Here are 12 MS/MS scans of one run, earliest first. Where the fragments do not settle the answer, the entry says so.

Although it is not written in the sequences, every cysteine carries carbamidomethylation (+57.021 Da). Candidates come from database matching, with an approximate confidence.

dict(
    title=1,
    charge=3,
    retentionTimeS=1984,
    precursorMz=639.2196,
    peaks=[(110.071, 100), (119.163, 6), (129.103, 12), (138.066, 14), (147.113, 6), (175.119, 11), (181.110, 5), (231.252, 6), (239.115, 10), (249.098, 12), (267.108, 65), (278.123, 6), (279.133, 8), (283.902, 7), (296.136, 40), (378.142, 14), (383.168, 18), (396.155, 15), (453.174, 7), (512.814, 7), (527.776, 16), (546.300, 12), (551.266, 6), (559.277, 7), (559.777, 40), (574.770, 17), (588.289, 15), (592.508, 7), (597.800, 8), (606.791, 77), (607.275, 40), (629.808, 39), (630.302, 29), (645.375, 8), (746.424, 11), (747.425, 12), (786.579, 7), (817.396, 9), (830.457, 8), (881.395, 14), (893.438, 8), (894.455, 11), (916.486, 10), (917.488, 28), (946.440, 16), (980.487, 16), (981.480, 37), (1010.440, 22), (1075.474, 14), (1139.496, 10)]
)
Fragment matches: no ion series assigned
Ranking: unassigned

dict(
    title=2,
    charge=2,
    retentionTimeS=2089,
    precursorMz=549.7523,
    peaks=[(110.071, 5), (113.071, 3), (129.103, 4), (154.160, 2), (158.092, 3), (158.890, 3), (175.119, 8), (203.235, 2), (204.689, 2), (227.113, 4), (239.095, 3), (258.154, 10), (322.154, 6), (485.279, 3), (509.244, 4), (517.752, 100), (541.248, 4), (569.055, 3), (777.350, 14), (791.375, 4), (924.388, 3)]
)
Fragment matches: no ion series assigned
Ranking: no reliable match

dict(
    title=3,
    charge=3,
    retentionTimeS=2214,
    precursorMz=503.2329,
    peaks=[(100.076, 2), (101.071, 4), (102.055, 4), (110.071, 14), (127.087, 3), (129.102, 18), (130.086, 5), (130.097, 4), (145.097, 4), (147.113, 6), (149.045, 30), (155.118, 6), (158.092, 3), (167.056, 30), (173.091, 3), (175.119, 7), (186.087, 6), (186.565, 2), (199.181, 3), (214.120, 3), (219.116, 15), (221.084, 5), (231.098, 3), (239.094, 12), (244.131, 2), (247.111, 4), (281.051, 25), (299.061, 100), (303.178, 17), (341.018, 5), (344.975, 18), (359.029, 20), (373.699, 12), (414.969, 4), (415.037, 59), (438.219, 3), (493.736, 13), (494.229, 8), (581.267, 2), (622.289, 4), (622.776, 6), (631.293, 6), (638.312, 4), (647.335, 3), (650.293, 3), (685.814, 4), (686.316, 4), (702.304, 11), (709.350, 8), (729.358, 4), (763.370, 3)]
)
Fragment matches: no ion series assigned
Ranking: unassigned

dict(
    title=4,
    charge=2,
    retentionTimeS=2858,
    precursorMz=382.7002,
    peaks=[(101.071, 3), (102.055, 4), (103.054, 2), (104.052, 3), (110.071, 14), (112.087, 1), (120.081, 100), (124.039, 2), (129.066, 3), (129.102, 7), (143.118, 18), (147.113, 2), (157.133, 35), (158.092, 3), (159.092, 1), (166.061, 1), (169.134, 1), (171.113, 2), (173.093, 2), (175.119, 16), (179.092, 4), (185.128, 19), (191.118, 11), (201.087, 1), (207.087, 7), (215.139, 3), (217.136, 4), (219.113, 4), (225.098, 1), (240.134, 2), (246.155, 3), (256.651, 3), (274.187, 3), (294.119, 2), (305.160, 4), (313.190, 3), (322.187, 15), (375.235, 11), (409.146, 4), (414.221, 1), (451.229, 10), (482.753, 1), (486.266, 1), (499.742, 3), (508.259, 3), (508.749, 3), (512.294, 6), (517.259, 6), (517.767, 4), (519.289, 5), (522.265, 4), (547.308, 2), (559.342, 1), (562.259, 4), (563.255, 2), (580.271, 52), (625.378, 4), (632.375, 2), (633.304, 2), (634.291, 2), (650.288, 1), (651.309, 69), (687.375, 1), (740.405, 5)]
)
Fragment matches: no ion series assigned
Ranking: no confident match

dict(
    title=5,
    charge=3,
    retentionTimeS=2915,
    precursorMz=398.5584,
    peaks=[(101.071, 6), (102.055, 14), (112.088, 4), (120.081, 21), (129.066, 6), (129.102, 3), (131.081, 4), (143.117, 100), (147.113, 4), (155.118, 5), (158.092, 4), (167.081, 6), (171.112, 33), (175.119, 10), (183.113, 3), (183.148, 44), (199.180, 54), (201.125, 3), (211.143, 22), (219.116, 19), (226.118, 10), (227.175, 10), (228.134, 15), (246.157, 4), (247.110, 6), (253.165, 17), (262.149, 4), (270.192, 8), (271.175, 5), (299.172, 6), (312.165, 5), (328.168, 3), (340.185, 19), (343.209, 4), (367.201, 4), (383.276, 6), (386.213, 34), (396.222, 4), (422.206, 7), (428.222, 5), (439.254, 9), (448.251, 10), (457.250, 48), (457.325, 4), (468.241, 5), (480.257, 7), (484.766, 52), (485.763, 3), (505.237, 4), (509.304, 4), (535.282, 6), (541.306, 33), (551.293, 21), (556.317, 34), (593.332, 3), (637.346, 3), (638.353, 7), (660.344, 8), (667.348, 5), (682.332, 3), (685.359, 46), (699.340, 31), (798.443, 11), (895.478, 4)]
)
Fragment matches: no ion series assigned
Ranking: unassigned

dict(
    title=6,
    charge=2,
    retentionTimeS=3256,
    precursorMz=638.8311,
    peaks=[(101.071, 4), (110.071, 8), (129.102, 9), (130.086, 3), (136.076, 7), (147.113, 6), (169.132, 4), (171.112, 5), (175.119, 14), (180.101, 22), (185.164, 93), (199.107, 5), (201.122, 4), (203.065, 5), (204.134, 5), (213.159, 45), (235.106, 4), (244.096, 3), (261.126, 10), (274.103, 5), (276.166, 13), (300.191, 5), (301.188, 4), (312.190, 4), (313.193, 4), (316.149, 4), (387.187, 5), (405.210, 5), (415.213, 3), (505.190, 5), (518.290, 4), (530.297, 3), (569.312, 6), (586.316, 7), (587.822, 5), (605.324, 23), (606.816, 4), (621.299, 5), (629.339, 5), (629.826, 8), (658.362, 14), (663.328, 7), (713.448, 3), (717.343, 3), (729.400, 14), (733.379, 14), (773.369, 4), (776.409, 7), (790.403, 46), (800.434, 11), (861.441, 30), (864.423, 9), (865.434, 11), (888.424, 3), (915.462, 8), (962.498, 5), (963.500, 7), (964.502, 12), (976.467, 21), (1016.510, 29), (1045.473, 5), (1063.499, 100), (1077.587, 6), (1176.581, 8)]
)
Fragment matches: no ion series assigned
Ranking: unknown
Seems to contain ions of: LM[Oxidation]TDAAGAAQGVR [z=2] - y1 175.119, b2 261.126, y7 658.362, y8 729.400, y9 800.434, y10 915.462, y11 1016.510

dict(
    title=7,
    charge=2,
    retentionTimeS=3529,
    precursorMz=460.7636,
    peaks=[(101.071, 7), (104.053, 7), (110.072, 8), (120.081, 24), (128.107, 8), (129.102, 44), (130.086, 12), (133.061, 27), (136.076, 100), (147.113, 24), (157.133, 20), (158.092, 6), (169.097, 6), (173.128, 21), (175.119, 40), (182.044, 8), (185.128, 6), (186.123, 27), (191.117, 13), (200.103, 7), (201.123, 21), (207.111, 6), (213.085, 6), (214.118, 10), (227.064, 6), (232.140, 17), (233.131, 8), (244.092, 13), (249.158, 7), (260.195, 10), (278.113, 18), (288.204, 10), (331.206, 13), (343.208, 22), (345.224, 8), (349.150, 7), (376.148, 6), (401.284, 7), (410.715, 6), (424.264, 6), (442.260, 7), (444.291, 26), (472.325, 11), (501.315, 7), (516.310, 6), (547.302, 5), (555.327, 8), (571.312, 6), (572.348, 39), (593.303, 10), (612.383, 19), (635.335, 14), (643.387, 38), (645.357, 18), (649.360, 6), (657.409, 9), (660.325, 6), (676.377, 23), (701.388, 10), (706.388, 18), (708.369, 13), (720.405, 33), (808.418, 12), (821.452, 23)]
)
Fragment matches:
y1 +K: 147.113
y2 +L: 260.195
y5 +QNF: 649.360
y6 +A: 720.405
y7 +T: 821.452
b2 +VT: 201.123
y1-18: 129.102
y1-17: 130.086
a2: 173.128
immonium Q: 101.071
immonium F: 120.081
Ranking:
  VTAQNFLK (moderate)

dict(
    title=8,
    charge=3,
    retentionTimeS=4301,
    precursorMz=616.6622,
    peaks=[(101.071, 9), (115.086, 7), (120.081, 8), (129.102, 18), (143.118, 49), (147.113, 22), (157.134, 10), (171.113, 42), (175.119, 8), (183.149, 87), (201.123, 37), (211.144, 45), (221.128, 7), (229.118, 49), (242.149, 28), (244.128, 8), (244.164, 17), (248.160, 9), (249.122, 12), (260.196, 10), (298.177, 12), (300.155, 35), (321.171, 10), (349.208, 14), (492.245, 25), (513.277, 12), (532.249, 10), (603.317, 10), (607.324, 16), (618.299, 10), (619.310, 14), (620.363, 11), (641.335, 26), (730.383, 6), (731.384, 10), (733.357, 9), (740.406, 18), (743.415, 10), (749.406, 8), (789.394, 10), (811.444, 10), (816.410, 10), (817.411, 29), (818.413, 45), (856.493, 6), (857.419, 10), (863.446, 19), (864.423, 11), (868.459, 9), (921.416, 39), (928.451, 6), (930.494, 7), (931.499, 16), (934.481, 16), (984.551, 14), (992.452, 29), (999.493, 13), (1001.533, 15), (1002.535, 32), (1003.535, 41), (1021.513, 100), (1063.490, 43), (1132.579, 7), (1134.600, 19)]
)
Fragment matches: no ion series assigned
Ranking: not identified
Seems to contain ions of: AVAAGMNPM[Oxidation]DLK [z=2] - y1 147.113, b2 171.113, b3 242.149, y2 260.196, y5 619.310, y6 733.357, y8 921.416, y9 992.452, y10 1063.490

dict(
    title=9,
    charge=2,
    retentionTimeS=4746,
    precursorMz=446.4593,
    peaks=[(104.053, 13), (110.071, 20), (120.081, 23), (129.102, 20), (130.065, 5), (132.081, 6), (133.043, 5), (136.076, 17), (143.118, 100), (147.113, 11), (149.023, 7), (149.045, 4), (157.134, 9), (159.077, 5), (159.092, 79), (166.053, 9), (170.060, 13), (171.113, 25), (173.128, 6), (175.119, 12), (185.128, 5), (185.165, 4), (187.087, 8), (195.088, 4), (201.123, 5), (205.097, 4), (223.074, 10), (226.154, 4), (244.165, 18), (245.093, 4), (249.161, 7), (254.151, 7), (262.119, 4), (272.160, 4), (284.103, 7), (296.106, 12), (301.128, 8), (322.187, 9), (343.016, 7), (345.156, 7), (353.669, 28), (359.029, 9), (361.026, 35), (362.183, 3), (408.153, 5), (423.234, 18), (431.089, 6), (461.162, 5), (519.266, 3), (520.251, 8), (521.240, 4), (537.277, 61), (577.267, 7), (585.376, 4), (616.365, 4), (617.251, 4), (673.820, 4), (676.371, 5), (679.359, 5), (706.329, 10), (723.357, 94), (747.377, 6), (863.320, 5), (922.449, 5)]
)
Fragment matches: no ion series assigned
Ranking: unassigned

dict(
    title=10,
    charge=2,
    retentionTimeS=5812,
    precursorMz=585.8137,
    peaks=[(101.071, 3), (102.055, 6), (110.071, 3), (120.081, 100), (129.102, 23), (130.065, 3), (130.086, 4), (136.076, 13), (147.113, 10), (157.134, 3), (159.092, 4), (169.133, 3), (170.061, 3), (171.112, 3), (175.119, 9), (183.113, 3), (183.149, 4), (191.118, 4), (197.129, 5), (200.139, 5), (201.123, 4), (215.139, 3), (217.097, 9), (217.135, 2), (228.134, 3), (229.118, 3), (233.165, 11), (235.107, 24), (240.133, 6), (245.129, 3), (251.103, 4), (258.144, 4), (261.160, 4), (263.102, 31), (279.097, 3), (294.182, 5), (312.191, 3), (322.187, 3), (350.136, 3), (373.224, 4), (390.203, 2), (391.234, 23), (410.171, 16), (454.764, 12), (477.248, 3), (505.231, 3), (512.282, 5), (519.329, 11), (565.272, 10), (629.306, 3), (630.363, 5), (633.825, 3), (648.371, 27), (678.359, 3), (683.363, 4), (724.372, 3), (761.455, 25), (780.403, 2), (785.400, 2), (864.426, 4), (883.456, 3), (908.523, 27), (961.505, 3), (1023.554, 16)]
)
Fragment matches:
y1 +K: 147.113
y2 +F: 294.182
y3 +P: 391.234
y4 +K: 519.329
b2 +YD: 279.097
y1-18: 129.102
y1-17: 130.086
y3-18: 373.224
a2: 251.103
immonium F: 120.081
immonium Y: 136.076
Ranking:
  YDSKTGKPFK (moderate)

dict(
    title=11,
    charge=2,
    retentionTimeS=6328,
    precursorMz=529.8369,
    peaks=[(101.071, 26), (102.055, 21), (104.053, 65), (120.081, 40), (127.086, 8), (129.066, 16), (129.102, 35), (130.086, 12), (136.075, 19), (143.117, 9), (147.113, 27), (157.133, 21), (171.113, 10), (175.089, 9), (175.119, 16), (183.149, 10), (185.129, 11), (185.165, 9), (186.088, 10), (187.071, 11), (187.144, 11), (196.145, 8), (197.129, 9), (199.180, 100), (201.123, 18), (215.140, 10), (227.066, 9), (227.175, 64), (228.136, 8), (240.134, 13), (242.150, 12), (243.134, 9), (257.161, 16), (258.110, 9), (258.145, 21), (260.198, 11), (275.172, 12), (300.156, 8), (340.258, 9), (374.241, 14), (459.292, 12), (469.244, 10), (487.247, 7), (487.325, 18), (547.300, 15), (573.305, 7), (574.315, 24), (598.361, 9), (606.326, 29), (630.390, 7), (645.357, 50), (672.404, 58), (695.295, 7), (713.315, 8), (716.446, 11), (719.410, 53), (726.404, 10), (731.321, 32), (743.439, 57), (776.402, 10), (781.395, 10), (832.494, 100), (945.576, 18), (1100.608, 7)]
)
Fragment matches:
y1 +K: 147.113
y5: 606.326
y6 +L: 719.410
y7 +I: 832.494
y8 +L: 945.576
b2 +LL: 227.175
b3 +I: 340.258
y1-18: 129.102
y1-17: 130.086
y4-17^2: 215.140
a2: 199.180
Ranking:
  LLILCSLVK (high)
Molecular formula: C49H91N11O12S
Precursor error: +2.2 ppm
Share of listed intensity explained: 35%
Probable second peptide in the scan: AGGSTLEDIAGQLNLK [z=3] - b2 129.066, b3 186.088, y2 260.198, y3 374.241, b6 487.247, y4 487.325, y6 672.404, b8 731.321, y7 743.439

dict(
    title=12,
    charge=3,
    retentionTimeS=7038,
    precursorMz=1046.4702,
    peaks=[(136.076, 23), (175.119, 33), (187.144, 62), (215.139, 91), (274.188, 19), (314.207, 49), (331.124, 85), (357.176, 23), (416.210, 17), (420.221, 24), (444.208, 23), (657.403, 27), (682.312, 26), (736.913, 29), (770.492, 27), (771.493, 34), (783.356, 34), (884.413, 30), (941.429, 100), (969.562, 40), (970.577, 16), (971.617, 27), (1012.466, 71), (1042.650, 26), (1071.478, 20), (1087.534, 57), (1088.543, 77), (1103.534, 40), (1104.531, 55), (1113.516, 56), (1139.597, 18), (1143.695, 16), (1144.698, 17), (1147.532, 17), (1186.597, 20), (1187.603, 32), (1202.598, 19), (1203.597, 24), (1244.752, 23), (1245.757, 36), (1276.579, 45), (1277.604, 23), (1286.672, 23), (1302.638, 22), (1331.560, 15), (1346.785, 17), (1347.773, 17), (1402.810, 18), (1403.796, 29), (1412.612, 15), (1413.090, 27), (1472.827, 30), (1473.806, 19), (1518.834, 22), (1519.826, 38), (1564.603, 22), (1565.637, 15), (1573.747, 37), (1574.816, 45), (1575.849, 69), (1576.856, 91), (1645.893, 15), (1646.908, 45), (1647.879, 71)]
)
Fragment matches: no ion series assigned
Ranking: unassigned

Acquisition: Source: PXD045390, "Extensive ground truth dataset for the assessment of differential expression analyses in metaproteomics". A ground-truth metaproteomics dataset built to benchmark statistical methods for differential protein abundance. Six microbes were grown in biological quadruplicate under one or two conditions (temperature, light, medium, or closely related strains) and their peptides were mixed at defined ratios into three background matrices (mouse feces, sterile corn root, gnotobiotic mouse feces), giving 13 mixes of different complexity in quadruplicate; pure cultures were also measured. Digestion: trypsin. How were the spectra acquired? On Orbitrap Exploris 480, using HCD.